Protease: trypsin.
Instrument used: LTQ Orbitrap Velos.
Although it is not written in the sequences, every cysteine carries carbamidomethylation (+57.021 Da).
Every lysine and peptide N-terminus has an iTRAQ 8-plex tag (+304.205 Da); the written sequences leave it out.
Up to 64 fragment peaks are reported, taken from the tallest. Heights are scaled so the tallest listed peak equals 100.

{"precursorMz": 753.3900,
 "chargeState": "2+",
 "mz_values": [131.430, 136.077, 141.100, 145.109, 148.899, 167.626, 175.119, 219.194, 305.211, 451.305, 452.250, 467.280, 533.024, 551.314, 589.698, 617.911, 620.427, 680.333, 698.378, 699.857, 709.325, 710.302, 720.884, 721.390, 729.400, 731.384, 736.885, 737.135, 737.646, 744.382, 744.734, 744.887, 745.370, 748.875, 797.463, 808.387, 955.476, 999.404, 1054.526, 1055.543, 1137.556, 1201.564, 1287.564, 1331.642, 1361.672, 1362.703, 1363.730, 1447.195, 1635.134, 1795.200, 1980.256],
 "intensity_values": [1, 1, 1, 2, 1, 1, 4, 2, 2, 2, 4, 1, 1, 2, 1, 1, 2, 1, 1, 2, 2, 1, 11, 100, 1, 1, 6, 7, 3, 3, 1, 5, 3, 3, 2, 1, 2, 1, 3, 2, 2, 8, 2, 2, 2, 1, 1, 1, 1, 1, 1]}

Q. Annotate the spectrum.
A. 175.119 -> y(1) | 709.325 -> y(5) | 808.387 -> y(6) | 955.476 -> y(7) | 1054.526 -> y(8) | 452.250 -> b(1) | 551.314 -> b(2) | 698.378 -> b(3) | 797.463 -> b(4) | 1331.642 -> b(8) | 721.390 -> precursor-64^2 | 744.382 -> precursor-18^2 | 744.887 -> precursor-17^2 | 136.077 -> immonium Y | 305.211 -> whole tag

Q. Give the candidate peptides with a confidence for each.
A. {"M[Oxidation]VFVQNYER": "99%"}

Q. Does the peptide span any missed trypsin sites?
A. Missed cleavages: none.